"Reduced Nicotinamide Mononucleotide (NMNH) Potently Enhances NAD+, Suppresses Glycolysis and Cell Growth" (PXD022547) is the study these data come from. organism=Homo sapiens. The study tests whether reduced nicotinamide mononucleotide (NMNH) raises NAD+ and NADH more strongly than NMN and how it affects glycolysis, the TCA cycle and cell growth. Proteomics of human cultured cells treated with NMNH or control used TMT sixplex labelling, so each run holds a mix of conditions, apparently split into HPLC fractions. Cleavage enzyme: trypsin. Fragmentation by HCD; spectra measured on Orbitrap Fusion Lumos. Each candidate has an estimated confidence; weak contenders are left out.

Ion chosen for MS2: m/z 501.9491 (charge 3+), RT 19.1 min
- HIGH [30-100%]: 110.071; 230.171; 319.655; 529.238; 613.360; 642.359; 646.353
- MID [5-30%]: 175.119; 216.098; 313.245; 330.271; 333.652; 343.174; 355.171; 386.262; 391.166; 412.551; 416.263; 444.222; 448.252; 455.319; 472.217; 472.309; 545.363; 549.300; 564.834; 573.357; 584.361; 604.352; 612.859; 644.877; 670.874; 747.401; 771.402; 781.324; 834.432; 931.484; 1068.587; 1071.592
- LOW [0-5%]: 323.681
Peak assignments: y1 (175.12) | b2 (216.10) | tag ion (230.17) | y6²⁺ (323.68) | y4 (448.25) | a3 (545.36) | y5 (549.30) | b3 (573.36) | y10²⁺ (644.88) | y6 (646.35) | y7 (747.40) | y8 (834.43) | y9 (931.48)
Putative peptide: TNK(tmt)PSTPTTATR 99%
Modified residues: a TMT 6/10/11-plex tag on K3 | Monoisotopic mass: 1502.8256 Da | Precursor error: -0.1 ppm | Source protein: Spastin (SPAST, Q9UBP0)